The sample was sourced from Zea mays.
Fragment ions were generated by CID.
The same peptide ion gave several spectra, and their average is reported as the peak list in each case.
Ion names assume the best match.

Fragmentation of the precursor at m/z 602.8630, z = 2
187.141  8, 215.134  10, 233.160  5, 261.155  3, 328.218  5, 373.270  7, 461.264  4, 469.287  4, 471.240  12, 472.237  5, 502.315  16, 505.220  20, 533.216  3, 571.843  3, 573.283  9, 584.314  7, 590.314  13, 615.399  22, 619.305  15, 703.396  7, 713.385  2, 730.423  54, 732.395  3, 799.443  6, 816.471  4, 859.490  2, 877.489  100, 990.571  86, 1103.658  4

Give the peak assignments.
502.315 y4
615.399 y5 +I
730.423 y6 +D
877.489 y7 +F
990.571 y8 +L
1103.658 y9 +L
215.134 b2 +TL
328.218 b3 +L
590.314 b5 +FD
703.396 b6 +I
187.141 a2
233.160 internal-LF-CO
261.155 internal-LF
471.240 internal-DIEL
505.220 internal-FDIE
472.237 internal-DIEL 13C

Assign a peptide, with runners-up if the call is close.
TLLFDIELLK [confident, 99%]